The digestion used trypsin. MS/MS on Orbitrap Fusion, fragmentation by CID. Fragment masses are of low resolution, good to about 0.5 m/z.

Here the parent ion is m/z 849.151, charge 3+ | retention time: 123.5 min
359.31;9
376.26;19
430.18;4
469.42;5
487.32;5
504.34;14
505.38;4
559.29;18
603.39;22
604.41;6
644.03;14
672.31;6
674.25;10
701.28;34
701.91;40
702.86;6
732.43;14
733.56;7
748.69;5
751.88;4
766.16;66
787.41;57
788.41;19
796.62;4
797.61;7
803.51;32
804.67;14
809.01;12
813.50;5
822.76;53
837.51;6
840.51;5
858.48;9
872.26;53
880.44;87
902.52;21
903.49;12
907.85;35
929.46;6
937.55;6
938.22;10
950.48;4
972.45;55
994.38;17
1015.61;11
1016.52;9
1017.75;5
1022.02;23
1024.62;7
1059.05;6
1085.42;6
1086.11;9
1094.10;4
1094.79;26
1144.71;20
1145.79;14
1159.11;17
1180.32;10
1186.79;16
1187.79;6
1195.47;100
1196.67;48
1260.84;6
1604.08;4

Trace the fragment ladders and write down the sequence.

Given a precursor m/z of 849.151 and a charge of 3+, the neutral mass equals 2544.431 Da.

y ladder, starting at 19.018 for water plus a proton, read from the C-terminus:
y1 376.26: +357.24 = K(+229.16)
y2 504.34: +128.08 = Q
y3 603.39: +99.05 = V
y4 732.43: +129.04 = E
y5 803.51: +71.08 = A
y6 902.52: +99.01 = V
y7 1015.61: +113.09 = L/I
y8 1144.71: +129.10 = E
MH+ exceeds the last y ion by 1400.73, corresponding to residues not identified by this step

b series, N-terminal residue first, counted from a proton (1.007):
b1 359.31: +358.30 = E with the terminal +229.16
b2 430.18: +70.87 = A
b3 559.29: +129.11 = E
b4 672.31: +113.02 = L/I
b5 787.41: +115.10 = D
b6 858.48: +71.07 = A
b7 929.46: +70.98 = A

From b 929.46, y 1144.71 and the neutral mass: 472.28 = maybe D + K(+229.16); order not shown

Sequence with mass gaps: (+229.16)-EAELDAA[472.28 Da]ELVAEVQK(+229.16). Read L as L or I.

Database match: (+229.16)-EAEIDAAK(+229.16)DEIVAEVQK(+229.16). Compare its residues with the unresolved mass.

- K(+229.16)D: calculated 472.285, observed 472.28
Whole peptide: calculated 2544.426 Da, measured 2544.431.

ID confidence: confident, 99%
Peak annotations:
  359.31 b1
  376.26 y1
  430.18 b2
  487.32 y2-NH3
  504.34 y2
  505.38 y2 M+1
  559.29 b3
  603.39 y3
  604.41 y3 M+1
  644.03 b8++
  672.31 b4
  701.28 b9++
  732.43 y4
  733.56 y4 M+1
  766.16 b10++
  787.41 b5
  788.41 b5 M+1
  803.51 y5
  804.67 y5 M+1
  809.01 y10++
  813.50 b11-H2O++
  822.76 b11++
  840.51 b6-H2O
  858.48 b6
  872.26 b12++
  880.44 y12++
  902.52 y6
  903.49 y6 M+1
  907.85 b13++
  929.46 b7
  937.55 y13++
  972.45 b14++
  994.38 y14++
  1015.61 y7
  1022.02 b15++
  1059.05 y15++
  1094.10 y16++
  1144.71 y8
  1145.79 y8 M+1